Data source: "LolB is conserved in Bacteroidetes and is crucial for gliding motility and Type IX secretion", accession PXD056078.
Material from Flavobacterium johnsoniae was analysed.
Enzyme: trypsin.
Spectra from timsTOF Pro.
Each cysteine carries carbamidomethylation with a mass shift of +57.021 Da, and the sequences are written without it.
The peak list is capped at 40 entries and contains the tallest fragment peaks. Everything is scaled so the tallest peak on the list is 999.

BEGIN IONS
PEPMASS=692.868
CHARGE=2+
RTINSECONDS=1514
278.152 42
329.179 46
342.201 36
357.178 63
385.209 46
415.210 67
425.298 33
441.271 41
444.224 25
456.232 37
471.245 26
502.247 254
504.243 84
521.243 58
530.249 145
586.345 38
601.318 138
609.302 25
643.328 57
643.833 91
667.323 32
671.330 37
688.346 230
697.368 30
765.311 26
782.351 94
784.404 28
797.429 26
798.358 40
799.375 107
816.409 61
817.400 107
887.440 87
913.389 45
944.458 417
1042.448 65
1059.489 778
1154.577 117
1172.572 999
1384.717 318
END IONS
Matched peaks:
ion	m/z
y2	278.152
int LID	342.201
int IDGA	357.178
y3	415.210
b4	441.271
y8++	444.224
y4	502.247
y10-H2O++	521.243
y10++	530.249
y5	601.318
y12++	643.328
y6-NH3	671.330
y6	688.346
y7-NH3	799.375
y7	816.409
y8	887.440
y9	944.458
y10-NH3	1042.448
y10	1059.489
y11-H2O	1154.577
y11	1172.572
p	1384.717
Suggested sequence: VLIDGAQSVSHMK
Est. probability: 99%
Modifications: none
Molecular formula: C59H101N17O19S
Calculated monoisotopic mass: 1383.7180 Da
Matched intensity: 83%
Bond coverage: 11 of 12
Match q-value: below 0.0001
Precursor neutral mass: 1383.721 Da